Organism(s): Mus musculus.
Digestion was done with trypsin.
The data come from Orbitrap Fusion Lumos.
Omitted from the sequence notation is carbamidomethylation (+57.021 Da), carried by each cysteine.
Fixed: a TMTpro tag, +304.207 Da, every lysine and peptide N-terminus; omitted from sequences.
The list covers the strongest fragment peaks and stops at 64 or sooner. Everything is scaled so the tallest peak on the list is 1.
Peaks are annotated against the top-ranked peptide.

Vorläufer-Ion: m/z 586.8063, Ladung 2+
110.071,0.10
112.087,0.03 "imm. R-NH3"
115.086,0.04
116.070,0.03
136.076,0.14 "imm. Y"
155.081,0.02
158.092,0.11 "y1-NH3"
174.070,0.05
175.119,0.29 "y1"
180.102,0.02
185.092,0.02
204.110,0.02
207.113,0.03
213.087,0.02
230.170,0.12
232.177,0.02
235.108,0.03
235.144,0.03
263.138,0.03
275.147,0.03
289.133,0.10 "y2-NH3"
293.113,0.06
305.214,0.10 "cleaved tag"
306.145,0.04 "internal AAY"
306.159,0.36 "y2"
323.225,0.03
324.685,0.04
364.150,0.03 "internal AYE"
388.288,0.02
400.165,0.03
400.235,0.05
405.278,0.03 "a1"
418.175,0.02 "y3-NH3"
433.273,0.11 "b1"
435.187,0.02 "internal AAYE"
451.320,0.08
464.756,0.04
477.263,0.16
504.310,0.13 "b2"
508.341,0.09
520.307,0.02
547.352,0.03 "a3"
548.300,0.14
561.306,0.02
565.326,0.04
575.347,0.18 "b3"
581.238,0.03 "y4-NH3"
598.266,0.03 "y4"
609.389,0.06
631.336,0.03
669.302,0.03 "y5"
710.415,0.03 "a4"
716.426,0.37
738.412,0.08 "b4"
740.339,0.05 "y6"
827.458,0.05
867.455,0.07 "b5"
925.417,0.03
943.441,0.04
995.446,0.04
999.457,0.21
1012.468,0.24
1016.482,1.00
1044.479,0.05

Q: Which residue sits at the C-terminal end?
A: Arginine [R].

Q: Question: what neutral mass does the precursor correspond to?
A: 1171.598 Da, calculated as (m/z − 1.00728) × 2.

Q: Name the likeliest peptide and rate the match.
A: QAAYEMR
Match confidence: very strong, 99%
Next best: none in contention

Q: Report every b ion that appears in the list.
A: b1, b2, b3, b4 and b5.

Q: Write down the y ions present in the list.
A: y1, y2, y4, y5 and y6.

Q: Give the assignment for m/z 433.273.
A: The peak at m/z 433.273 is b1: the first residue (Q), charge 1+.

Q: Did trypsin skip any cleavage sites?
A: Zero missed sites.